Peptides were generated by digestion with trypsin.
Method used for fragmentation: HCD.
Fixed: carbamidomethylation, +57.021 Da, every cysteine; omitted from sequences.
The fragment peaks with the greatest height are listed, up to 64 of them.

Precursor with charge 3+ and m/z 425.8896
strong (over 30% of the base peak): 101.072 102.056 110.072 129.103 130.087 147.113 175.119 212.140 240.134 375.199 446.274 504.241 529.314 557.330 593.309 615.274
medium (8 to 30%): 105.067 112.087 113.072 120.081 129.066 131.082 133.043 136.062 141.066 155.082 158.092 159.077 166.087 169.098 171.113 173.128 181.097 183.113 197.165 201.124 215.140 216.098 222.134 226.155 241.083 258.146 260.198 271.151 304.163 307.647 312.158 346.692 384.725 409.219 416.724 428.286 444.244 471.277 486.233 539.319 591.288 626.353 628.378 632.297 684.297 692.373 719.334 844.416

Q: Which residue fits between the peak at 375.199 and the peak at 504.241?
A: The observed gap, 129.042, agrees with the residue mass of glutamate (E), 129.043.

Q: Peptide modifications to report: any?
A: Modifications to report: none.

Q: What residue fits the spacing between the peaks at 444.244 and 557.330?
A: The observed gap, 113.086, agrees with the residue mass of leucine or isoleucine (L/I), 113.084.

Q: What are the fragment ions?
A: 101.072 is immonium Q | 102.056 is immonium E | 112.087 is immonium R-17 | 158.092 is y1-17 | 175.119 is y1 | 304.163 is y2 | 307.647 is y5-18(2+) | 375.199 is y3 | 444.244 is b4 | 486.233 is y4-18 | 504.241 is y4 | 539.319 is b5-18 | 557.330 is b5 | 615.274 is y5-17 | 626.353 is b6-18 | 632.297 is y5 | 719.334 is y6

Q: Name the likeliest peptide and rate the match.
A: KVESLSQEAER
Certainty: secure, 98%

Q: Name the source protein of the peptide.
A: Charged multivesicular body protein 7 (CHMP7, Q8WUX9), residues 254 to 264.

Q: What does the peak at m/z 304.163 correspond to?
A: That's y2 at m/z 304.163, in other words the last 2 residues (ER), charge 1+.

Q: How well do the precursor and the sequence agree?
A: Calculated m/z: 425.8895; error: +0.3 ppm.